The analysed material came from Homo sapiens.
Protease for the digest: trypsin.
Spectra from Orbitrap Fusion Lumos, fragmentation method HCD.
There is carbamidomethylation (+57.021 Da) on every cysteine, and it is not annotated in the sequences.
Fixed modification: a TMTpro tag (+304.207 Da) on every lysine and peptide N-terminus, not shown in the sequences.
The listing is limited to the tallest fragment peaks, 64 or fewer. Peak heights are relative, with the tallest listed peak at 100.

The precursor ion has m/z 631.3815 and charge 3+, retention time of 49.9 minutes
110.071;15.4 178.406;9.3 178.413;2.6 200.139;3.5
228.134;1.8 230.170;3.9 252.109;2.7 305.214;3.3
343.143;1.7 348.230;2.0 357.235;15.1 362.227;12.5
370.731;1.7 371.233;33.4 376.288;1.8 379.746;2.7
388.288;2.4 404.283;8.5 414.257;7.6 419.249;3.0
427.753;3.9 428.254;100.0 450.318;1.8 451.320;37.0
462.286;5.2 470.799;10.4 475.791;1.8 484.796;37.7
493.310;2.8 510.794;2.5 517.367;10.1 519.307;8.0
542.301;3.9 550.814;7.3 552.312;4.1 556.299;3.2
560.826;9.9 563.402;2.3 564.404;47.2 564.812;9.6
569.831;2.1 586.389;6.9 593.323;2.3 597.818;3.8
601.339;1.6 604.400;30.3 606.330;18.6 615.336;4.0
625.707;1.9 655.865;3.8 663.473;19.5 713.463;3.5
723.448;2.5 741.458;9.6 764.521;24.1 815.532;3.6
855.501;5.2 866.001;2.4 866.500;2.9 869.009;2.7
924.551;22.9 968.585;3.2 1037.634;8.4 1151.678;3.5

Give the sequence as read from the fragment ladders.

With a charge of 3+, the precursor at m/z 631.3815 amounts to 1891.123 Da as a neutral molecule.

Take water plus a proton (19.018) as the start and read the y series from the C-terminus:
y1 451.320: +432.302 = K(+304.21)
y2 564.404: +113.084 = L/I
y3 663.473: +99.069 = V
y4 764.521: +101.048 = T
y5 924.551: +160.030 = C(+57.02)
y6 1037.634: +113.083 = L/I
y7 1151.678: +114.044 = N
What is left from the last y ion to MH+: 740.45 = an unread stretch

b ions: N-terminus first, starting mass one proton (1.007):
b1 404.283: +403.276 = V with the terminal +304.21
b2 517.367: +113.084 = L/I
b3 604.400: +87.033 = S
b4 741.458: +137.058 = H
b5 855.501: +114.043 = N
b6 968.585: +113.084 = L/I

For the matched peptide, VLSHNLCTVLK, the calculated mass is 1891.121 Da. The mass differences alone cannot distinguish L from I.

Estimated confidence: 0.99
Matched peaks: b5²⁺ = 428.254 | y2 = 564.404 | b6²⁺ = 484.796 | y1 = 451.320 | b4²⁺ = 371.233 | b3 = 604.400 | y4 = 764.521 | y5 = 924.551 | y3 = 663.473 | b8-H2O²⁺ = 606.330 | Imm-H = 110.071 | b4-H2O²⁺ = 362.227 | b2 = 517.367 | b7²⁺ = 564.812 | b4 = 741.458 | b1 = 404.283 | y6 = 1037.634 | b3-H2O = 586.389 | b5 = 855.501 | b8²⁺ = 615.336 | b9-H2O²⁺ = 655.865 | internal-NL-CO = 200.139 | a4 = 713.463 | y7 = 1151.678 | intact tag = 305.214 | b7-NH3²⁺ = 556.299 | b6 = 968.585 | b5-H2O²⁺ = 419.249 | internal-HN = 252.109 | b4-H2O = 723.448 | p-NH3³⁺ = 625.707 | internal-NL = 228.134 | b6-H2O²⁺ = 475.791 | a1 = 376.288